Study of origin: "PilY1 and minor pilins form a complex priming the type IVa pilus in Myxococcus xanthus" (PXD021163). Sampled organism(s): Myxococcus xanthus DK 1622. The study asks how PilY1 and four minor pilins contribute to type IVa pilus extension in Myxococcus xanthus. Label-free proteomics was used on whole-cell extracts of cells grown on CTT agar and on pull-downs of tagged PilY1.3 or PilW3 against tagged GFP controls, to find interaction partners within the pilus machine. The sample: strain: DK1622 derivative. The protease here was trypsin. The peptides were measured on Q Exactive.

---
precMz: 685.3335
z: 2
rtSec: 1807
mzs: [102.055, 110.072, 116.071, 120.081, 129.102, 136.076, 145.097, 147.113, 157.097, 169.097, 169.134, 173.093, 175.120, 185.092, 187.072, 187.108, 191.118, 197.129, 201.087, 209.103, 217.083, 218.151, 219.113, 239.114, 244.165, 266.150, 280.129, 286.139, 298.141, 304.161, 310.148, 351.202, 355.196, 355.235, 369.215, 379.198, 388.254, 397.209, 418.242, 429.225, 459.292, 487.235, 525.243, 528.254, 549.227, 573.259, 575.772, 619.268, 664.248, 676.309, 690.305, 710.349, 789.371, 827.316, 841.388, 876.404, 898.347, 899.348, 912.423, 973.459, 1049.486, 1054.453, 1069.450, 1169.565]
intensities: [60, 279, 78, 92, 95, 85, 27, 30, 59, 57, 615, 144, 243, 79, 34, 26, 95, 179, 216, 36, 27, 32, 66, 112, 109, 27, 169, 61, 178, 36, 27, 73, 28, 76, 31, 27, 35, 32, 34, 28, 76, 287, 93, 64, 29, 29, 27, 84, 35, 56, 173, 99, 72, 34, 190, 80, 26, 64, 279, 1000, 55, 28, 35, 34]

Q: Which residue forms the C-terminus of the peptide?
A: The residue is arginine (R).

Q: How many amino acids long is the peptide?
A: Length: 13 residues.

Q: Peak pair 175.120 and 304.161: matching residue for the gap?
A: For a gap of 129.041, the match is glutamate (E), with residue mass 129.043.

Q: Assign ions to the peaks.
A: 175.120 -> y1 +R | 304.161 -> y2 +E | 619.268 -> y5 +GEE | 690.305 -> y6 +A | 789.371 -> y7 +V | 876.404 -> y8 +S | 973.459 -> y9 +P | 487.235 -> y9^2 | 1169.565 -> y11 +PV | 201.087 -> b2 +EA | 298.141 -> b3 +P | 397.209 -> b4 +V | 528.254 -> y10-NH3^2 | 280.129 -> b3-H2O | 379.198 -> b4-H2O | 102.055 -> a1 | 173.093 -> a2 | 369.215 -> a4 | 157.097 -> internal PS-CO | 169.097 -> internal AP | 169.134 -> internal PV-CO | 185.092 -> internal PS | 187.072 -> internal GE | 187.108 -> internal SV | 197.129 -> internal PV | 355.196 -> internal PSVA

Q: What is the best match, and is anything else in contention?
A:
* EAPVPSVAGEEER: firm

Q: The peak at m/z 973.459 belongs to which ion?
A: m/z 973.459 represents y9, namely the last 9 residues (PSVAGEEER), charge 1+.

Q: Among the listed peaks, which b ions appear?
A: b2, b3 and b4.